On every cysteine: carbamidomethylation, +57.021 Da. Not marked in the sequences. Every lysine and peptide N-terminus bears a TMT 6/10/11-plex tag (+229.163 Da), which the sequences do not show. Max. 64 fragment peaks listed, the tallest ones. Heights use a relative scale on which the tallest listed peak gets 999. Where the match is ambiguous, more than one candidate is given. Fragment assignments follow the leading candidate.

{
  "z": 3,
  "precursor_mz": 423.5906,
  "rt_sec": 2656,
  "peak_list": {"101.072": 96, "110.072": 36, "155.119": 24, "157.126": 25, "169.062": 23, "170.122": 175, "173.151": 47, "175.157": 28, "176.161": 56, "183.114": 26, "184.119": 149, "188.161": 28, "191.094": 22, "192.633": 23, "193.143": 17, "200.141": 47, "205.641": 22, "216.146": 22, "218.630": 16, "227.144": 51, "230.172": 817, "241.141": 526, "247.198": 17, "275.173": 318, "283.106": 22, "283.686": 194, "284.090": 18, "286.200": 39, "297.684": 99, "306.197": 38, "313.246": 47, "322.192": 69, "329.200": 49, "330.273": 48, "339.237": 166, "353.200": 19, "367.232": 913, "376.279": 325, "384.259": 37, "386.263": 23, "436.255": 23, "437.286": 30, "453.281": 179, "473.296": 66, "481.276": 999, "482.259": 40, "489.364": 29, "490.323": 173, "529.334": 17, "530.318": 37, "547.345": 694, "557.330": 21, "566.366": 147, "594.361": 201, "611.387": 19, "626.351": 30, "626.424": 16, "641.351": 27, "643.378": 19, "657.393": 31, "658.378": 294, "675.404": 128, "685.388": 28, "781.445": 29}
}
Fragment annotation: 481.276 is b2+, 367.232 is b1+, 230.172 is intact tag, 547.345 is y3+, 241.141 is b2++, 376.279 is y1+, 658.378 is y4-NH3+, 594.361 is b3+, 453.281 is a2+, 490.323 is y2+, 339.237 is a1+, 184.119 is b1++, 566.366 is a3+, 675.404 is y4+, 297.684 is b3++, 101.072 is Imm-Q, 473.296 is y2-NH3+, 530.318 is y3-NH3+, 110.072 is Imm-H, 657.393 is y4-H2O+, 353.200 is b4-NH3++, 529.334 is y3-H2O+
Interpretation: HNLQGNK
Match probability: 0.99
PTMs: only the fixed ones; Molecular formula: C49[13C]8H95N15[15N]2O15; Share of listed intensity explained: 76%; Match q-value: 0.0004; Protein match: Ribonuclease 3 (rnc, B8FRR9); Order not shown by the fragments: none

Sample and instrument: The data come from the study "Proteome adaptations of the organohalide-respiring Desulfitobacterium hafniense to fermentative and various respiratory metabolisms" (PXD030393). Sample: Desulfitobacterium hafniense DCB-2. The sample: strain: DCB-2; material: cells; extract: OFF-Gel peptide fraction; fraction: 12. Proteins were digested with trypsin. Spectra from Orbitrap Fusion Lumos, fragmentation method HCD.